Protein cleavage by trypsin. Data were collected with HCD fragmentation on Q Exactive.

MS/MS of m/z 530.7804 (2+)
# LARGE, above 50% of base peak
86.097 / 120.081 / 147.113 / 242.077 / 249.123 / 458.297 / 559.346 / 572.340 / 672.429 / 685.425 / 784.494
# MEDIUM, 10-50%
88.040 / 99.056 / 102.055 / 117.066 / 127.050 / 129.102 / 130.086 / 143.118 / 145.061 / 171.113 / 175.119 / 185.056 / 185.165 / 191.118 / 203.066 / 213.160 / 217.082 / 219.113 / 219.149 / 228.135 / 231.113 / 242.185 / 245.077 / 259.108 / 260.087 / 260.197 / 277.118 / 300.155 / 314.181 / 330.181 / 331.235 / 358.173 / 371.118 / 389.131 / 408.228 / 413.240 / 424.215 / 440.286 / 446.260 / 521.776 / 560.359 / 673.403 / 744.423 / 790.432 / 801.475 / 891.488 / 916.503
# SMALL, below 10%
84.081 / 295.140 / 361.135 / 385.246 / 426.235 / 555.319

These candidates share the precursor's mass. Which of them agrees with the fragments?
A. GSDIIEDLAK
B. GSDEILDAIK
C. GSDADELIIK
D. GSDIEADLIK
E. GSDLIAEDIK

Answer: B
Matches among the b and y ions: 7 for A, 11 for B, 6 for C, 7 for D and 6 for E.

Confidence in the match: firm, 99%
Ion assignments: 84.08 (immonium K-NH3), 86.10 (immonium L/I), 88.04 (immonium D), 102.06 (immonium E), 117.07 (a_2), 127.05 (b_2-H2O), 129.10 (y_1-H2O), 130.09 (y_1-NH3), 145.06 (b_2), 147.11 (y_1), 242.08 (b_3-H2O), 242.19 (y_2-H2O), 260.09 (b_3), 260.20 (y_2), 300.16 (int. LDA), 331.24 (y_3), 361.14 (a_4), 371.12 (b_4-H2O), 389.13 (b_4), 413.24 (int. ILDA), 446.26 (y_4), 521.78 (precursor-H2O++), 559.35 (y_5), 672.43 (y_6), 801.48 (y_7), 916.50 (y_8)
Another precursor seems to contribute: EFVINPTIK (2+), giving 277.12 (b_2), 458.30 (y_4), 572.34 (y_5), 685.43 (y_6), 784.49 (y_7)